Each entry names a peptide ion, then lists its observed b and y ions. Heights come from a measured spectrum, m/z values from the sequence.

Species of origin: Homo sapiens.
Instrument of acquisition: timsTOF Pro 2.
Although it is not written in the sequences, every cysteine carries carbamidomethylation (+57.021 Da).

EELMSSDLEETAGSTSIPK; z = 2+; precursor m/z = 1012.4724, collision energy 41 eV
1. 244.166   100 "y2"
2. 259.092   62 "b2"
3. 357.250   42 "y3"
4. 372.177   34 "b3"
5. 444.282   44 "y4"
6. 503.217   71 "b4"
7. 545.329   76 "y5"
8. 590.249   55 "b5"
9. 632.361   31 "y6"
10. 677.281   54 "b6"
11. 689.383   42 "y7"
12. 760.420   31 "y8"
13. 792.308   29 "b7"
14. 861.468   42 "y9"
15. 905.392   43 "b8"
16. 990.510   31 "y10"
17. 1034.435   39 "b9"
18. 1119.553   36 "y11"
19. 1163.477   41 "b10"
20. 1232.637   25 "y12"
21. 1264.525   41 "b11"
22. 1335.562   11 "b12"
23. 1347.664   27 "y13"
24. 1434.696   19 "y14"
25. 1521.728   36 "y15"
26. 1652.768   17 "y16"
27. 1667.695   33 "b16"

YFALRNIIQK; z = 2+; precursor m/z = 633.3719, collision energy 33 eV
1. 275.171   67 "y2"
2. 311.139   81 "b2"
3. 382.176   54 "b3"
4. 388.255   50 "y3"
5. 501.340   77 "y4"
6. 615.382   42 "y5"
7. 651.361   40 "b5"
8. 765.404   61 "b6"
9. 771.484   76 "y6"
10. 878.488   83 "b7"
11. 884.568   29 "y7"
12. 955.605   61 "y8"
13. 991.572   100 "b8"
14. 1102.673   50 "y9"
15. 1119.631   43 "b9"

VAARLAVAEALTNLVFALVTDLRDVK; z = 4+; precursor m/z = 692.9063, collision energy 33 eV
1. 398.251   42 "b4"
2. 476.782   72 "b10^2"
3. 565.332   65 "y10^2"
4. 582.372   38 "b6"
5. 583.848   54 "b12^2"
6. 630.393   58 "y5"
7. 681.441   55 "b7"
8. 697.412   100 "b14^2"
9. 745.420   61 "y6"
10. 752.478   40 "b8"
11. 801.964   72 "y14^2"
12. 846.468   36 "y7"
13. 852.488   25 "y15^2"
14. 881.520   45 "b9"
15. 909.030   61 "y16^2"
16. 944.549   36 "y17^2"
17. 945.536   63 "y8"
18. 952.557   13 "b10"
19. 1058.620   44 "y9"
20. 1065.641   27 "b11"
21. 1280.732   37 "b13"
22. 1375.794   12 "y12"

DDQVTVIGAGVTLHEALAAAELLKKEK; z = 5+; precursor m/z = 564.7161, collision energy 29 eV
1. 359.120   100 "b3"
2. 559.236   21 "b5"
3. 658.304   28 "b6"
4. 758.513   59 "y6"
5. 775.949   80 "y14^2"
6. 828.410   40 "b8"
7. 883.015   43 "y16^2"
8. 887.556   31 "y7"
9. 932.549   21 "y17^2"
10. 961.060   53 "y18^2"
11. 996.578   35 "y19^2"

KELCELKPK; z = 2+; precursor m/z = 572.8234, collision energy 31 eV
1. 244.166   69 "y2"
2. 371.229   74 "b3"
3. 372.261   78 "y3"
4. 485.345   27 "y4"
5. 531.260   44 "b4"
6. 614.387   62 "y5"
7. 660.302   46 "b5"
8. 773.386   100 "b6"
9. 774.418   64 "y6"
10. 887.502   44 "y7"
11. 901.481   57 "b7"
12. 998.534   57 "b8"
13. 1016.544   55 "y8"

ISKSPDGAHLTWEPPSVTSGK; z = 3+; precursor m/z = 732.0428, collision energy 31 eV
1. 291.166   50 "y3"
2. 329.218   43 "b3"
3. 386.714   48 "y8^2"
4. 392.214   42 "y4"
5. 416.250   52 "b4"
6. 447.227   52 "b9^2"
7. 503.769   100 "b10^2"
8. 554.293   22 "b11^2"
9. 594.798   59 "y11^2"
10. 628.330   36 "b6"
11. 647.333   68 "b12^2"
12. 651.340   34 "y12^2"
13. 675.367   36 "y7"
14. 711.854   56 "b13^2"
15. 719.870   37 "y13^2"
16. 756.389   20 "b8"
17. 772.420   48 "y8"
18. 783.899   49 "y15^2"
19. 889.939   29 "y17^2"
20. 893.448   29 "b9"
21. 901.463   18 "y9"
22. 933.455   67 "y18^2"
23. 997.503   46 "y19^2"
24. 1006.532   40 "b10"
25. 1041.019   34 "y20^2"
26. 1087.542   30 "y10"
27. 1107.579   16 "b11"
28. 1188.589   24 "y11"
29. 1293.659   12 "b12"
30. 1301.674   27 "y12"